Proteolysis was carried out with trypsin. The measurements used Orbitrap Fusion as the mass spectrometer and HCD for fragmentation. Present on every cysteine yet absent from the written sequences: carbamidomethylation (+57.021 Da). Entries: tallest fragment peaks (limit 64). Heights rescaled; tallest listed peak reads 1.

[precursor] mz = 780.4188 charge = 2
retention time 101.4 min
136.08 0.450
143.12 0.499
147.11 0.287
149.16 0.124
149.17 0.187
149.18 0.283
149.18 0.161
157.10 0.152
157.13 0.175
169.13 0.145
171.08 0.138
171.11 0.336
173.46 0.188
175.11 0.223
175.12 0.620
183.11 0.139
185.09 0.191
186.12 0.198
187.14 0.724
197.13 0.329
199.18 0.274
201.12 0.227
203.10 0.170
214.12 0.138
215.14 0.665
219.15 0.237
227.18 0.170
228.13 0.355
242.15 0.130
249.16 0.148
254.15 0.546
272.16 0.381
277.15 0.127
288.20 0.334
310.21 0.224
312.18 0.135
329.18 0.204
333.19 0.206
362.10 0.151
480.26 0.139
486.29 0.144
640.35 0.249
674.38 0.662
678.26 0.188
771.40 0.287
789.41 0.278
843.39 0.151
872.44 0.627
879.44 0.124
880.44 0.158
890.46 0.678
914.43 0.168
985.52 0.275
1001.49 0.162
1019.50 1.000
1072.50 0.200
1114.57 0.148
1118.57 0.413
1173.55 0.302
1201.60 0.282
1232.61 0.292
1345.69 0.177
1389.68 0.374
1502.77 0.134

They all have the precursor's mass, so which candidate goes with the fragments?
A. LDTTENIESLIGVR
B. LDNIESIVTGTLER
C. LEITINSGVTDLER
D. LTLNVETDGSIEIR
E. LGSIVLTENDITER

Candidate D.

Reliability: 99%
Explained peaks: {"y1": 175.12, "int. SI-H2O": 183.11, "int. NV-CO": 186.12, "a2": 187.14, "b2-H2O": 197.13, "int. SI": 201.12, "int. NV": 214.12, "b2": 215.14, "int. LN": 228.13, "y2": 288.20, "b3-H2O": 310.21, "int. TLN": 329.18, "y6": 674.38, "y7-H2O": 771.40, "y7": 789.41, "y8-H2O": 872.44, "y8": 890.46, "y9-H2O": 1001.49, "y9": 1019.50, "y10": 1118.57, "y11": 1232.61, "y12": 1345.69}
Looks chimeric with: TTDDMYLISTSEITMTNIHR/3 at m/z 781.37, with b2 203.10, y2 312.18, y5 640.35, y8 985.52, y9 1114.57, y10 1201.60, y12 1389.68, y13 1502.77